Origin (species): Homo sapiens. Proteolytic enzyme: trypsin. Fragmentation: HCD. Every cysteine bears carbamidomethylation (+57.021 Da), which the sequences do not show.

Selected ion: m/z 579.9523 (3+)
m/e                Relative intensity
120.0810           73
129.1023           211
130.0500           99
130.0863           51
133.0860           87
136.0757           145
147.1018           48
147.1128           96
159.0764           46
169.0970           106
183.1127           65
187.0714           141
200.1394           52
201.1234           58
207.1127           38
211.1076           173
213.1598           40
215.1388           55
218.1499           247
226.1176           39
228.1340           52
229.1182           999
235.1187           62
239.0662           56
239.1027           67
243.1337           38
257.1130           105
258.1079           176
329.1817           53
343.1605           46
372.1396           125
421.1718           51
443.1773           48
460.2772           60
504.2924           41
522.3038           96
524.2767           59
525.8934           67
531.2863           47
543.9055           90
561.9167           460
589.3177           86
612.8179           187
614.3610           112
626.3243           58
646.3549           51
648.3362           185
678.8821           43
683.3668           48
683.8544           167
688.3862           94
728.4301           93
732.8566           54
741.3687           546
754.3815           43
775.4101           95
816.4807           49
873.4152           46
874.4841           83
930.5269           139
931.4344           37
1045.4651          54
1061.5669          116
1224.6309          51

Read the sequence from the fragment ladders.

The precursor at m/z 579.9523, charge 3+, has a neutral mass of 1736.835 Da.

y ions: C-terminus first, starting mass water plus a proton (19.018):
y1 147.1128: +128.0950 = K
y2 218.1499: +71.0371 = A
y4 460.2772: +242.1273 = a gap consistent with E + L/I, or K + N
y5 589.3177: +129.0405 = E
y6 688.3862: +99.0685 = V
y7 816.4807: +128.0945 = K
y8 930.5269: +114.0462 = N
y9 1061.5669: +131.0400 = M
y10 1224.6309: +163.0640 = Y
Difference between MH+ and the last y ion: 513.21 = an unresolved gap

b series (read from the N-terminus; start 1.007, a proton):
b2 257.1130: +256.1057 = a gap consistent with Q + Q
b3 372.1396: +115.0266 = D
b4 443.1773: +71.0377 = A

Between the cleavages of b 443.1773 and y 1224.6309, by the precursor mass: 71.04 = A

Reading, N- to C-terminus: (256.1057 Da)DAAYMNKVE(242.1273 Da)AK (unresolved stretches are given as masses).

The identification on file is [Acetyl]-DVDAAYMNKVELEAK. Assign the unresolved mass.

The gap of 256.1057 is [Acetyl]-DV, calculated 256.106.
The gap of 242.1273 is LE, calculated 242.127.
Total: 1736.829 Da calculated, 1736.835 Da from the precursor.

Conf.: 0.99
Fragment assignments:
147.1128: y1+
218.1499: y2+
460.2772: y4+
589.3177: y5+
688.3862: y6+
816.4807: y7+
930.5269: y8+
1061.5669: y9+
531.2863: y9++
1224.6309: y10+
612.8179: y10++
648.3362: y11++
683.8544: y12++
741.3687: y13++
257.1130: b2+
372.1396: b3+
443.1773: b4+
129.1023: y1-H2O+
130.0863: y1-NH3+
200.1394: y2-H2O+
201.1234: y2-NH3+
329.1817: y3-H2O+
732.8566: y13-NH3++
239.1027: b2-H2O+
130.0500: a1+
229.1182: a2+
159.0764: internal-DA-CO
187.0714: internal-DA
215.1388: internal-EL-CO
243.1337: internal-EL
258.1079: internal-DAA
421.1718: internal-DAAY
136.0757: Y immonium